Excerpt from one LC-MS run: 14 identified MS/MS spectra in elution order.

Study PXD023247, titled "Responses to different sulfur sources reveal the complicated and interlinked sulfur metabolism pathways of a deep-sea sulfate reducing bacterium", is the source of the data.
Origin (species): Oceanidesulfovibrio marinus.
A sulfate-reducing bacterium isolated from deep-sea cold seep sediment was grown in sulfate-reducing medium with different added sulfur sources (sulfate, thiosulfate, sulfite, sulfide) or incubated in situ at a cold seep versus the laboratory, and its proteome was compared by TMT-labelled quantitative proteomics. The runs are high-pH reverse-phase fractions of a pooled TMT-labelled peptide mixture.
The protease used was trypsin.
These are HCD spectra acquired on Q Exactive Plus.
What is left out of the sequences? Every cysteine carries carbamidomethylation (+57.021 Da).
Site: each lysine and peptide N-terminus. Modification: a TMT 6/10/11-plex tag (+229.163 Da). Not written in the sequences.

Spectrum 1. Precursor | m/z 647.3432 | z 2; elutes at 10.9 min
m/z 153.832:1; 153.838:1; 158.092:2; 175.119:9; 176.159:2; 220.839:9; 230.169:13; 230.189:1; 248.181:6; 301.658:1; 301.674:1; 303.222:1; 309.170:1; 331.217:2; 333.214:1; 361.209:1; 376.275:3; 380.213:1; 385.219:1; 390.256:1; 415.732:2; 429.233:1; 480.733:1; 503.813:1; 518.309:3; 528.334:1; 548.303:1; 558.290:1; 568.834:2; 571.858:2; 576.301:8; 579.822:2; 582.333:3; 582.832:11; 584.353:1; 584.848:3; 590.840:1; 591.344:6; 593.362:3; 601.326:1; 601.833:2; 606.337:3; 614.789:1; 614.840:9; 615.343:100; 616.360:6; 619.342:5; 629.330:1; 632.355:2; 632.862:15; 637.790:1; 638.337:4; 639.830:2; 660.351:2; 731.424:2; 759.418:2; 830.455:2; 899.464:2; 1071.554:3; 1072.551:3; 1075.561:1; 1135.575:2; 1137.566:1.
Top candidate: TSAGNVAM(ox)AAR (90%)
Interpreted peaks:
175.119  y1
331.217  b1
660.351  b5
759.418  b6
830.455  b7
158.092  y1-NH3
899.464  y10-CH4SO
303.222  a1
390.256  a2
632.355  a5
731.424  a6
615.343  precursor-CH4SO²⁺
638.337  precursor-H2O²⁺
230.169  intact tag

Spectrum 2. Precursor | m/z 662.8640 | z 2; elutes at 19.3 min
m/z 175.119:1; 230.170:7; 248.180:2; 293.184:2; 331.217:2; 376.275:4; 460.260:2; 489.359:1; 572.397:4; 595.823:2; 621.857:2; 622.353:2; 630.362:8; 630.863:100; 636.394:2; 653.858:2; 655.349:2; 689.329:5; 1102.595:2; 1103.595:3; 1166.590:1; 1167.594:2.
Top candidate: TENDM(ox)LK (90%)
Interpreted peaks:
376.275  y1
489.359  y2
636.394  y3
331.217  b1
460.260  b2
689.329  b4
572.397  y3-CH4SO
630.863  precursor-CH4SO²⁺
653.858  precursor-H2O²⁺
230.170  intact tag

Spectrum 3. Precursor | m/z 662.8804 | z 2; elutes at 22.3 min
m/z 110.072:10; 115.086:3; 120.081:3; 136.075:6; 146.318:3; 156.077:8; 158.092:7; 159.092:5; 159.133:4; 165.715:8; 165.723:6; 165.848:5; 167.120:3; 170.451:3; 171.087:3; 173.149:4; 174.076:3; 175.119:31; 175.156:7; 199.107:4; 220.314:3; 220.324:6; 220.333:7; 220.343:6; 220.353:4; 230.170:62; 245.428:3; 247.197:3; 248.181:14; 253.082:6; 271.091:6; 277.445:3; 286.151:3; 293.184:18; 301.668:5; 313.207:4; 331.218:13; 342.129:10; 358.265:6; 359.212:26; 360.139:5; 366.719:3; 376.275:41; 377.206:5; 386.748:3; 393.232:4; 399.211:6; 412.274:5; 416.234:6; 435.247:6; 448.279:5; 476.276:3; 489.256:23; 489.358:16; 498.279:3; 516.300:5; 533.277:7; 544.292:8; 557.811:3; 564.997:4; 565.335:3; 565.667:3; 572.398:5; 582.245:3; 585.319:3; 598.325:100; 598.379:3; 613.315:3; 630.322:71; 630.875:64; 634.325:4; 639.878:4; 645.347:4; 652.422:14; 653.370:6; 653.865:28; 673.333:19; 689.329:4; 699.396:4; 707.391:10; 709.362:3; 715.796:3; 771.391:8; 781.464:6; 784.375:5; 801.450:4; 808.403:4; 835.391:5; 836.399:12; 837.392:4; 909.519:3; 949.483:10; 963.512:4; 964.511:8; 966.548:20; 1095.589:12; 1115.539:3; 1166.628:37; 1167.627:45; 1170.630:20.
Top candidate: EGQEYLK (99%)
Interpreted peaks:
376.275  y1
489.358  y2
652.422  y3
781.464  y4
909.519  y5
966.548  y6
359.212  b1
416.234  b2
544.292  b3
673.333  b4
836.399  b5
949.483  b6
358.265  y1-H2O
331.218  a1
516.300  a3
808.403  a5
136.075  imm Y
230.170  intact tag

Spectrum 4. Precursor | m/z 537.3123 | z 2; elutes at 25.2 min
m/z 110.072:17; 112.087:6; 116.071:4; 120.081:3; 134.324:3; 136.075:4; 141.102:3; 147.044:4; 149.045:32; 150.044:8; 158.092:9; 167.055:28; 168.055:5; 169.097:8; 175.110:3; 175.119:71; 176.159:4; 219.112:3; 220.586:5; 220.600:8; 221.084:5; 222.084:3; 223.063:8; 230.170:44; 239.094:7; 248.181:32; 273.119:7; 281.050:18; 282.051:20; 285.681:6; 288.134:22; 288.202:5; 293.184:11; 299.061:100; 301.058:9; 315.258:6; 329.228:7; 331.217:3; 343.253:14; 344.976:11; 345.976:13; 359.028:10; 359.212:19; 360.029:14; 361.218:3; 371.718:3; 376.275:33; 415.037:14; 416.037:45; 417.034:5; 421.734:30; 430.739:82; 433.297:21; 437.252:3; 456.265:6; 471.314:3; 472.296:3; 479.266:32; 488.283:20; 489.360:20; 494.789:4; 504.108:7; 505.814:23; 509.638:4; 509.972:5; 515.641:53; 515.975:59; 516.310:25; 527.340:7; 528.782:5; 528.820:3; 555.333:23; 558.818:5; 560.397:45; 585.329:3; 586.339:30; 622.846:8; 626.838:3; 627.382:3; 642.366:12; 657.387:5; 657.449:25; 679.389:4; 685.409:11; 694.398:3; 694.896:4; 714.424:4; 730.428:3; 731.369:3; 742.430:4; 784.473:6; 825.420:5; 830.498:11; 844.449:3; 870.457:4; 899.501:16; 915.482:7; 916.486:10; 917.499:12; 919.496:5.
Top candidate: LQDVVDR (90%)
Interpreted peaks:
175.119  y1
488.283  y4
731.369  y6
343.253  b1
471.314  b2
586.339  b3
685.409  b4
784.473  b5
899.501  b6
158.092  y1-NH3
273.119  y2-NH3
315.258  a1
112.087  imm R-NH3
230.170  intact tag

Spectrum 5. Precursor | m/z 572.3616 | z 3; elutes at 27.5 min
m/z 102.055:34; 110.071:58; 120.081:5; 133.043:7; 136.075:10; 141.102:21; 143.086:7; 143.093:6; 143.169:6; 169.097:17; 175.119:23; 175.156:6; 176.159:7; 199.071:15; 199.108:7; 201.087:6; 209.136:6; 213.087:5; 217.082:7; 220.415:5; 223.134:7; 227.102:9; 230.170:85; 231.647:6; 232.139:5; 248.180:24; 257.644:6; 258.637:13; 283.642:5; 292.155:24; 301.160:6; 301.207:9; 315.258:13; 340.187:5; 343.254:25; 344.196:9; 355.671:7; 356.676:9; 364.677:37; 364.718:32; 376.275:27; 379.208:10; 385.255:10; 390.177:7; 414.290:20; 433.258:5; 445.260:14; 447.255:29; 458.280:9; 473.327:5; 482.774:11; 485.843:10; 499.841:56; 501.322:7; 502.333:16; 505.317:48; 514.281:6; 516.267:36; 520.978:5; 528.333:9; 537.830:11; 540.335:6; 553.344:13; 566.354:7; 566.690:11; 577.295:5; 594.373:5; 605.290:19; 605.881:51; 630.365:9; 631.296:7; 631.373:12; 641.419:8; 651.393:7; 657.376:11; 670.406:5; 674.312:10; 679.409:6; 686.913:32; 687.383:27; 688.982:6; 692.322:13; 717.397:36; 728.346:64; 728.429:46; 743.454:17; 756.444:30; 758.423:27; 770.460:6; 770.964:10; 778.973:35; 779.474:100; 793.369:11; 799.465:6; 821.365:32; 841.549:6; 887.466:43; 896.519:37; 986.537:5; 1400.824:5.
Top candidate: IANIKPDEK (99%)
Interpreted peaks:
376.275  y1
505.317  y2
717.397  y4
537.830  y5²⁺
594.373  y6²⁺
651.393  y7²⁺
686.913  y8²⁺
458.280  y8³⁺
343.254  b1
414.290  b2
528.333  b3
641.419  b4
499.841  b5²⁺
605.881  b7²⁺
670.406  b8²⁺
315.258  a1
566.354  precursor-H2O³⁺
102.055  imm E
230.170  intact tag
566.690  precursor-H2O³⁺ 13C

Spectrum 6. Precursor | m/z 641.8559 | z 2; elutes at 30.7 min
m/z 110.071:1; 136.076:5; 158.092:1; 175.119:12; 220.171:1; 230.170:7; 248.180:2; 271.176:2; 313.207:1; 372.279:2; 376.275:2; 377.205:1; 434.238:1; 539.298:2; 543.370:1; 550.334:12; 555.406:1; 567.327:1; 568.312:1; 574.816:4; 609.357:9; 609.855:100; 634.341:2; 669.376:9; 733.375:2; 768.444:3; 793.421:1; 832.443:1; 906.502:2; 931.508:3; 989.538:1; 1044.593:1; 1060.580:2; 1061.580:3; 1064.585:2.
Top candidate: M(ox)LQDVYLR (99%)
Interpreted peaks:
175.119  y1
550.334  y4
793.421  y6
906.502  y7
377.205  b1
733.375  b4
832.443  b5
158.092  y1-NH3
271.176  y2-NH3
434.238  y3-NH3
669.376  b4-CH4SO
768.444  b5-CH4SO
931.508  b6-CH4SO
1044.593  b7-CH4SO
609.855  precursor-CH4SO²⁺
136.076  imm Y
230.170  intact tag

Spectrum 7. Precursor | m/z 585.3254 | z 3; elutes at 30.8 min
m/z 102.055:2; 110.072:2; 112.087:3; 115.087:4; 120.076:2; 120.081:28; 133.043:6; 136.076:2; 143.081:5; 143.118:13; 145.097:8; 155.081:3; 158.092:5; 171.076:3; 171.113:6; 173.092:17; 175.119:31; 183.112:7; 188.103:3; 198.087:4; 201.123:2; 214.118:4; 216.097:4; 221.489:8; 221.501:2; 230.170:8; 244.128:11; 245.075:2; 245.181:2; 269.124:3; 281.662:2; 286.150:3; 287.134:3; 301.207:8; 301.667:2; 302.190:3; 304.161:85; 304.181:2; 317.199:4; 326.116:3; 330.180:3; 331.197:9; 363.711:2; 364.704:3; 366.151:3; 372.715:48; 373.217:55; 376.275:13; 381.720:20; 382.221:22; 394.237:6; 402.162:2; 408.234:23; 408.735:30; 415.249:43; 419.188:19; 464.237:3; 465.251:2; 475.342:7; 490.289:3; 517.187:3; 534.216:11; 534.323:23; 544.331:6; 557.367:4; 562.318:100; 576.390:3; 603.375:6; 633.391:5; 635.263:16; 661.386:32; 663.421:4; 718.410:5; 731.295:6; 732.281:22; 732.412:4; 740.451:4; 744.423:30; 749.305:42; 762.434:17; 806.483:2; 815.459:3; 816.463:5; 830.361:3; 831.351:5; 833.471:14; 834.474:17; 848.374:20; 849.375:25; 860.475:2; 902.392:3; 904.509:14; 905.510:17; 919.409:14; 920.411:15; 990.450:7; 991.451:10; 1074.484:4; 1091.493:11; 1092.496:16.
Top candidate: M(ox)LLEQCASTVK (90%)
Interpreted peaks:
376.275  y1
475.342  y2
576.390  y3
663.421  y4
490.289  b2
603.375  b3
732.412  b4
860.475  b5
102.055  imm E
133.043  imm C(cam)
230.170  intact tag

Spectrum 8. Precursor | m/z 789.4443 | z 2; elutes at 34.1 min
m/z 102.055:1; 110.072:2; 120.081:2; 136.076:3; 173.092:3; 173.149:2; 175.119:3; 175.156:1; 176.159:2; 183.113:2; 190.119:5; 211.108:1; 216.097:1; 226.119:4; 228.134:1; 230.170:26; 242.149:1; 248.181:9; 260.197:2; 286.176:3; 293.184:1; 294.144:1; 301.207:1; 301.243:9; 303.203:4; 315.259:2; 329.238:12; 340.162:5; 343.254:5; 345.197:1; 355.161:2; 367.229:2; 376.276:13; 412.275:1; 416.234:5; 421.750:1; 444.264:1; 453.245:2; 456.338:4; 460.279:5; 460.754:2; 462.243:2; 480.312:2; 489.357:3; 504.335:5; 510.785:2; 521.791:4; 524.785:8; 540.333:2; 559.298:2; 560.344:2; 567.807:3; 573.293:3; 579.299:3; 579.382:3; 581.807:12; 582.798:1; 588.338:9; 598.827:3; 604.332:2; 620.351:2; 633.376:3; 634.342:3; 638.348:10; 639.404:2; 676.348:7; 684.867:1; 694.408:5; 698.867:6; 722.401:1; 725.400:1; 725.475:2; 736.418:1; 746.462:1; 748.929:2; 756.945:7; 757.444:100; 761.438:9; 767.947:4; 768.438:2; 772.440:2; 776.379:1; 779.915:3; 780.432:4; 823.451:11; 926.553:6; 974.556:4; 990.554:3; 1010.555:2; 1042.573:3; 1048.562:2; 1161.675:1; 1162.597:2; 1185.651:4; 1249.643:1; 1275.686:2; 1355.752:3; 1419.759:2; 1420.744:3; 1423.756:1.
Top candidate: VMQPM(ox)LEQK (90%)
Interpreted peaks:
376.276  y1
504.335  y2
633.376  y3
746.462  y4
990.554  y6
1249.643  y8
329.238  b1
460.279  b2
588.338  b3
926.553  y6-CH4SO
1185.651  y8-CH4SO
1010.555  b7-CH4SO
301.243  a1
560.344  a3
757.444  precursor-CH4SO²⁺
780.432  precursor-H2O²⁺
102.055  imm E
230.170  intact tag

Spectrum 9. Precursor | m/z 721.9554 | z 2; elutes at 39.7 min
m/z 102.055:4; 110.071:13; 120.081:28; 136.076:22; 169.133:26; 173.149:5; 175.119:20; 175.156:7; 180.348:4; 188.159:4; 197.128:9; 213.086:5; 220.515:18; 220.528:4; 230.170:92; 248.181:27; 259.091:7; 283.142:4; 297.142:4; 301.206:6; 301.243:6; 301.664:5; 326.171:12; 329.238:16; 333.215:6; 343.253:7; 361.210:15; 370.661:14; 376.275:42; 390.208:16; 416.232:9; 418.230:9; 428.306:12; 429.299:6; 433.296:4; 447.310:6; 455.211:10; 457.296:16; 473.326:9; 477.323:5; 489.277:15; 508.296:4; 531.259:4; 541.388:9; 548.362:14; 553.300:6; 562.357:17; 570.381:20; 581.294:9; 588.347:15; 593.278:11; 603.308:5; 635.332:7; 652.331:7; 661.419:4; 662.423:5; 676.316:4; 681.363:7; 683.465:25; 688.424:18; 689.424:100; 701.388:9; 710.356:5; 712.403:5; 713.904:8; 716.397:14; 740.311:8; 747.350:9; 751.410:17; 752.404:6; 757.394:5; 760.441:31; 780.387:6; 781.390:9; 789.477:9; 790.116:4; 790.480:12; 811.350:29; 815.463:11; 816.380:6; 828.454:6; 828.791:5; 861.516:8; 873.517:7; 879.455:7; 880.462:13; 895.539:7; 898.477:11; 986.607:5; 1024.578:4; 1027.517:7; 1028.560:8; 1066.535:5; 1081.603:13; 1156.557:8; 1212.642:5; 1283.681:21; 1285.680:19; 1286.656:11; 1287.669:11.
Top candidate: GGIIIPDTAK (90%)
Interpreted peaks:
376.275  y1
447.310  y2
548.362  y3
760.441  y5
873.517  y6
986.607  y7
457.296  b3
570.381  b4
683.465  b5
895.539  b7
429.299  a3
230.170  intact tag

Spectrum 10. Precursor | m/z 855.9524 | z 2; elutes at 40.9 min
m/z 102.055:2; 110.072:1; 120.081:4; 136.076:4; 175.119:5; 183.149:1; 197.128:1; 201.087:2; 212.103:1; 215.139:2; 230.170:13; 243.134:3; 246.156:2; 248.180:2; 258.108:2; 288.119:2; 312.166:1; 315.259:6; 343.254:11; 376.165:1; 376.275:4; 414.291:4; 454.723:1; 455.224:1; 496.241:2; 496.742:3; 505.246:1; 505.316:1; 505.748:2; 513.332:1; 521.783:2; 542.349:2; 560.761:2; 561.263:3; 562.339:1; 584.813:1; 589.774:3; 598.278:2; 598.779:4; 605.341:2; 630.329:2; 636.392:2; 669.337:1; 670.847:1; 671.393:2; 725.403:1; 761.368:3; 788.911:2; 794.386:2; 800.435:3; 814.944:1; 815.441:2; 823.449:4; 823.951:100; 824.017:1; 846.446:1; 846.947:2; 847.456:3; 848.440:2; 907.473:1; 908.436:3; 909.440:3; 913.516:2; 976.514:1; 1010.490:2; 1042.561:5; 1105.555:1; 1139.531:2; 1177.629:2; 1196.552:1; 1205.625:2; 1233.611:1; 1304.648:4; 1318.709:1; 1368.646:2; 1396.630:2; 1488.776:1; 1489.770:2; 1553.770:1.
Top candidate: IAQEEIEYLM(ox)AR (99%)
Interpreted peaks:
175.119  y1
246.156  y2
669.337  y5
1368.646  y11
343.254  b1
414.291  b2
542.349  b3
671.393  b4
800.435  b5
913.516  b6
1042.561  b7
1205.625  b8
1318.709  b9
376.165  y3-NH3
605.341  y5-CH4SO
976.514  y8-CH4SO
1105.555  y9-CH4SO
1233.611  y10-CH4SO
1304.648  y11-CH4SO
315.259  a1
1177.629  a8
823.951  precursor-CH4SO²⁺
846.947  precursor-H2O²⁺
102.055  imm E
136.076  imm Y
230.170  intact tag
847.456  precursor-H2O²⁺ 13C

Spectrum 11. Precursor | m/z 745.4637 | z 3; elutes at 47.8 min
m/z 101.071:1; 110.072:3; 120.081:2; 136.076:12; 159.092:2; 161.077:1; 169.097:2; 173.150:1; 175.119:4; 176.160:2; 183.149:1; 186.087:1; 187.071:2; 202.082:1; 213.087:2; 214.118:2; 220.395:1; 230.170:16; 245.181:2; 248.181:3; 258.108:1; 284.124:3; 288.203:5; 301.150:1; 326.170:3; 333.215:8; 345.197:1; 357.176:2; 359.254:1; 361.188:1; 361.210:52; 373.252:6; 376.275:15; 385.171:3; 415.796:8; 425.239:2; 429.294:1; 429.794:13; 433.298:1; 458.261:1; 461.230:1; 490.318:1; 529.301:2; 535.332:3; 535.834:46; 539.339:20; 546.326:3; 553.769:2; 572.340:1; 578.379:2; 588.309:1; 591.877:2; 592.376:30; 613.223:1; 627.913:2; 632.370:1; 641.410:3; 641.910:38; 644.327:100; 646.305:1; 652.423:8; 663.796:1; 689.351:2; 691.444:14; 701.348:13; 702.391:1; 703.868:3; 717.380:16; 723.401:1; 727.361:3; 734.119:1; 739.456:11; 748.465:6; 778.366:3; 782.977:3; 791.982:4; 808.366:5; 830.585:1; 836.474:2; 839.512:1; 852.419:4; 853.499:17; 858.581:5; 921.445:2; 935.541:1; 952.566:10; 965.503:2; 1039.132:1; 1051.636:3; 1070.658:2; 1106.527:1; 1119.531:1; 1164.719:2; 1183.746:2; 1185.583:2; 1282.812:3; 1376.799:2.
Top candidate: KGTIPDIVVNSLYK (99%)
Interpreted peaks:
376.275  y1
539.339  y2
652.423  y3
739.456  y4
853.499  y5
952.566  y6
1051.636  y7
1164.719  y8
1376.799  y10
373.252  b3²⁺
858.581  b4
429.794  b4²⁺
1070.658  b6
535.834  b6²⁺
1183.746  b7
592.376  b7²⁺
1282.812  b8
641.910  b8²⁺
691.444  b9²⁺
748.465  b10²⁺
791.982  b11²⁺
836.474  y5-NH3
935.541  y6-NH3
782.977  b11-H2O²⁺
839.512  b12-H2O²⁺
830.585  a4
202.082  internal NS
213.087  internal PD
214.118  internal VN
301.150  internal VNS
326.170  internal IPD
425.239  internal PDIV
136.076  imm Y
230.170  intact tag

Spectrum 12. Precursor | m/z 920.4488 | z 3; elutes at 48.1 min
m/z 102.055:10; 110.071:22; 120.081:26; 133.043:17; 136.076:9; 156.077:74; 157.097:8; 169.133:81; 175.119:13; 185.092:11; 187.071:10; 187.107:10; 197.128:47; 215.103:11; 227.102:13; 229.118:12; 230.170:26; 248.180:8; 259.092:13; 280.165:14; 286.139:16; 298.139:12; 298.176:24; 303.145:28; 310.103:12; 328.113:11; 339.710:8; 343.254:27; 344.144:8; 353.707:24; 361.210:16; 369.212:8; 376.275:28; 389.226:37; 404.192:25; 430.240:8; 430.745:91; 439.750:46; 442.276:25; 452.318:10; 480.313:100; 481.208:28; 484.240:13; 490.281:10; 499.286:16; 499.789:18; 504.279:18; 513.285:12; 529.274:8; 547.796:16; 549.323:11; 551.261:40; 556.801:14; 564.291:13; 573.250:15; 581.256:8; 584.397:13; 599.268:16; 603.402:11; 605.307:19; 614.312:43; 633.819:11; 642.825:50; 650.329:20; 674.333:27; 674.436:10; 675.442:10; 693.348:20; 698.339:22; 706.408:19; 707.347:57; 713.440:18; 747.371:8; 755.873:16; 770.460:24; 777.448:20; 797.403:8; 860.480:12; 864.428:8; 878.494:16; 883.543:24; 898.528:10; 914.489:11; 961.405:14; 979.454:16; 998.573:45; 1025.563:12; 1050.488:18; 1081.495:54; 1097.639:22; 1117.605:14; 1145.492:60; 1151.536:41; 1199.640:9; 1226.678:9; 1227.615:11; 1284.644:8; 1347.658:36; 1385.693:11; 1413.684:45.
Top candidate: IAGLEGIDVEECVPSPESM(ox)YYR (90%)
Interpreted peaks:
175.119  y1
961.405  y7
481.208  y7²⁺
1145.492  y9
573.250  y9²⁺
343.254  b1
584.397  b4
713.440  b5
770.460  b6
883.543  b7
998.573  b8
1097.639  b9
1226.678  b10
1081.495  y9-CH4SO
102.055  imm E
133.043  imm C(cam)
136.076  imm Y
230.170  intact tag

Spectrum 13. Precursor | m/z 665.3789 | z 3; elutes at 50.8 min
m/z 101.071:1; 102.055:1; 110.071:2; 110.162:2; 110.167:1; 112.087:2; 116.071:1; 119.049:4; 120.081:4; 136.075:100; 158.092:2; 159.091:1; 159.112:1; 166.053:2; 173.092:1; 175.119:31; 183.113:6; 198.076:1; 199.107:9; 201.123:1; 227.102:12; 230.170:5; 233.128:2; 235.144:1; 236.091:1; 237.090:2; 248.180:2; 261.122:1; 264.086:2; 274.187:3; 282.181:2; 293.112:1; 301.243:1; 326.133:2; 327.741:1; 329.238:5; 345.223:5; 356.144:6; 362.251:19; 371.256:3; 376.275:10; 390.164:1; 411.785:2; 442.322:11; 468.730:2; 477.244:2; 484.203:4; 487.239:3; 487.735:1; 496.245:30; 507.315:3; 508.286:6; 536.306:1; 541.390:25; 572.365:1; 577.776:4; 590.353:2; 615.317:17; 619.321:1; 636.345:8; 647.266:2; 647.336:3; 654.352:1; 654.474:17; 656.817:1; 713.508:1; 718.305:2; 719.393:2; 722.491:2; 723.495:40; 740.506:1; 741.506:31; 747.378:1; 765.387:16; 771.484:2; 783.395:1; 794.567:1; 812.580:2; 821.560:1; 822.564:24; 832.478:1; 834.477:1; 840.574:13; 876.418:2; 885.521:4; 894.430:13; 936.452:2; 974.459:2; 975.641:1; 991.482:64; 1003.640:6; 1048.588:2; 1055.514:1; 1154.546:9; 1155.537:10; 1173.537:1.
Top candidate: VLVLSVYPEEQYAVR (99%)
Interpreted peaks:
175.119  y1
274.187  y2
345.223  y3
508.286  y4
636.345  y5
765.387  y6
894.430  y7
991.482  y8
496.245  y8²⁺
1154.546  y9
577.776  y9²⁺
329.238  b1
442.322  b2
541.390  b3
654.474  b4
741.506  b5
840.574  b6
1003.640  b7
158.092  y1-NH3
619.321  y5-NH3
747.378  y6-H2O
876.418  y7-H2O
974.459  y8-NH3
487.239  y8-H2O²⁺
487.735  y8-NH3²⁺
723.495  b5-H2O
822.564  b6-H2O
301.243  a1
713.508  a5
812.580  a6
975.641  a7
183.113  internal LS-H2O
199.107  internal PE-CO
201.123  internal LS
227.102  internal PE
233.128  internal YP-CO
261.122  internal YP
356.144  internal PEE
390.164  internal YPE
484.203  internal PEEQ
647.266  internal PEEQY
718.305  internal PEEQYA
101.071  imm Q
102.055  imm E
112.087  imm R-NH3
136.075  imm Y
230.170  intact tag

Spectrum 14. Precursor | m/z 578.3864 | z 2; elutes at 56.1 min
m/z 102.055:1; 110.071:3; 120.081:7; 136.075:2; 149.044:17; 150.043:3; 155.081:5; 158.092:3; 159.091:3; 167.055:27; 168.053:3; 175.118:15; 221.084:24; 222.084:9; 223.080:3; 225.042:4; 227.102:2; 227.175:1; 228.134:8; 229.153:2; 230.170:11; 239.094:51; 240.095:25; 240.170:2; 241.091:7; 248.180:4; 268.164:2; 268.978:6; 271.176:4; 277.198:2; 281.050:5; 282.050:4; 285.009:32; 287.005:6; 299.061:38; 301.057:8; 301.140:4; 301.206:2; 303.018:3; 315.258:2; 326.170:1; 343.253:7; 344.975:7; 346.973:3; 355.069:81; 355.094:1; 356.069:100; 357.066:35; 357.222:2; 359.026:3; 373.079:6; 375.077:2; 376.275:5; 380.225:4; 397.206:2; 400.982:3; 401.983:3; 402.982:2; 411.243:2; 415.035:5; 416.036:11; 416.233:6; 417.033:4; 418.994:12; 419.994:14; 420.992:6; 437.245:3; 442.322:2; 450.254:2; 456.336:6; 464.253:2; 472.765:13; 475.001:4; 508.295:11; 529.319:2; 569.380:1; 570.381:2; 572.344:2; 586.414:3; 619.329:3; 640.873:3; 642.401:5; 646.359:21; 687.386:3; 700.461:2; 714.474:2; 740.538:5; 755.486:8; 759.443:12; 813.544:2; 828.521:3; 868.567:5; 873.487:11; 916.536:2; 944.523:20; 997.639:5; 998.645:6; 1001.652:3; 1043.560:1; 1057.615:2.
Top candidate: ADLLLILR (90%)
Interpreted peaks:
175.118  y1
740.538  y6
301.206  b1
416.233  b2
529.319  b3
642.401  b4
755.486  b5
868.567  b6
158.092  y1-NH3
271.176  y2-NH3
569.380  precursor-H2O²⁺
230.170  intact tag